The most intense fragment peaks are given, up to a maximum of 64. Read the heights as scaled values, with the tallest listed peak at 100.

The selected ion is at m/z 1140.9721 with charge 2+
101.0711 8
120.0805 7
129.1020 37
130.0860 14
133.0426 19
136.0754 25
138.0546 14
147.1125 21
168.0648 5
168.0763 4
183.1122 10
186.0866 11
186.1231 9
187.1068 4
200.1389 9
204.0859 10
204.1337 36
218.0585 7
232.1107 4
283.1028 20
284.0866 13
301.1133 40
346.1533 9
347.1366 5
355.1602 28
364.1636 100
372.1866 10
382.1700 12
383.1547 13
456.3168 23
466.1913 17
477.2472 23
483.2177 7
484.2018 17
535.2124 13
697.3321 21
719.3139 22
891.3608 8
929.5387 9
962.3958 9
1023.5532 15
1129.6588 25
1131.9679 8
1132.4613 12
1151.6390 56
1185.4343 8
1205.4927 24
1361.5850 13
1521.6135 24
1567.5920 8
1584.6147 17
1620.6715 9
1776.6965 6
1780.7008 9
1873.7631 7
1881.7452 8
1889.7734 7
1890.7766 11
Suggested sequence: QGDVTC[Carbamidomethyl]VC[Carbamidomethyl]GVGWAGDGYIC[Carbamidomethyl]GK + a sodium ion in place of a proton (+21.982 Da) (site open)
Match confidence: 90%
Lower-ranked matches: none in contention
From protein: Thrombospondin-4 (THBS4, F7E0P3)
Location: 443-463
Species: Equus caballus
Neutral mass: 2279.930 Da
Ion assignments: y1 = 147.1125, y2 = 204.1337, y3 = 364.1636, y4 = 477.2472, y6 = 697.3321, y8 = 891.3608, y9 = 962.3958, y11 = 1205.4927, y13 = 1361.5850, y14 = 1521.6135, y15 = 1620.6715, y16 = 1780.7008, y17 = 1881.7452, b2 = 186.0866, b3 = 301.1133, b15 = 1584.6147, y1-H2O = 129.1020, y1-NH3 = 130.0860, y2-H2O = 186.1231, y2-NH3 = 187.1068, y3-H2O = 346.1533, y3-NH3 = 347.1366, b2-H2O = 168.0763, b3-H2O = 283.1028, b3-NH3 = 284.0866, b4-H2O = 382.1700, b4-NH3 = 383.1547, b5-H2O = 483.2177, b5-NH3 = 484.2018, b15-NH3 = 1567.5920, a1 = 101.0711, prec-H2O++ = 1131.9679, prec-NH3++ = 1132.4613, C[Carbamidomethyl]G internal = 218.0585, imm C(cam) = 133.0426, imm Y = 136.0754

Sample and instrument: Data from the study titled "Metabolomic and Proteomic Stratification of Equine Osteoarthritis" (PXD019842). This one is from Equus caballus. Sample conditions: material: synovial fluid; extract: ProteoMiner depleted. Proteolysis: trypsin. Instrument used: Q Exactive.